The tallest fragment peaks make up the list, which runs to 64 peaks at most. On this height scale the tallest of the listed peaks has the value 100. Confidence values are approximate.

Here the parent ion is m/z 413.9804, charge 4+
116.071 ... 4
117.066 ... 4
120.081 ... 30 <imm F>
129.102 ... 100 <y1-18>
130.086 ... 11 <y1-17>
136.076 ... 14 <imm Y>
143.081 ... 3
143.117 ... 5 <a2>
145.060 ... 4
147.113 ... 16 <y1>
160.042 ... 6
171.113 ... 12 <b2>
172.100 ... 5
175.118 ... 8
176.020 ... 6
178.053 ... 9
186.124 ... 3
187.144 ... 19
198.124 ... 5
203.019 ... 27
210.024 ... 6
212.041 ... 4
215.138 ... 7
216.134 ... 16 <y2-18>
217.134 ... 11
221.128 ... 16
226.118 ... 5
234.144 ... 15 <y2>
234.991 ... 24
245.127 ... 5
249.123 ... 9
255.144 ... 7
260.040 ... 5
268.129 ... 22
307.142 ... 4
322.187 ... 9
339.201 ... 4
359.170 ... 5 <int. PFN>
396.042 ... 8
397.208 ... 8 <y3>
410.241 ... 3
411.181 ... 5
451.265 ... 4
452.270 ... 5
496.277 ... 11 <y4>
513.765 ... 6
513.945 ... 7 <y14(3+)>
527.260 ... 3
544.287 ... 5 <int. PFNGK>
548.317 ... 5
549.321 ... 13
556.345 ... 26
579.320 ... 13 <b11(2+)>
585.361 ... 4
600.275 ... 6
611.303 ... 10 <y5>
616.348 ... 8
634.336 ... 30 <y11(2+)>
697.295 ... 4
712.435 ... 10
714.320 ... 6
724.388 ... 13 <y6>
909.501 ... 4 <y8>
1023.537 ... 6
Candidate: IGSKPFNGKLDVYSK
Estimated confidence: 0.99
Calculated monoisotopic mass: 1651.8934 Da
Intensity explained: 47%
Cleavages seen: 10 of 14
Measured neutral mass: 1651.892 Da
Residues whose order the peaks leave open: S3-K4, P5-N7, G8-K9

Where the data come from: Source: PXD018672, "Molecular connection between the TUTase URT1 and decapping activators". The material is from Arabidopsis thaliana. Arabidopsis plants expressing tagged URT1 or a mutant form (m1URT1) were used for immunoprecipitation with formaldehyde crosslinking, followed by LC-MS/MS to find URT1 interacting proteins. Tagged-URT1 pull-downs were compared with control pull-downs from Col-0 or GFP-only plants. Peptides were produced with trypsin as the protease.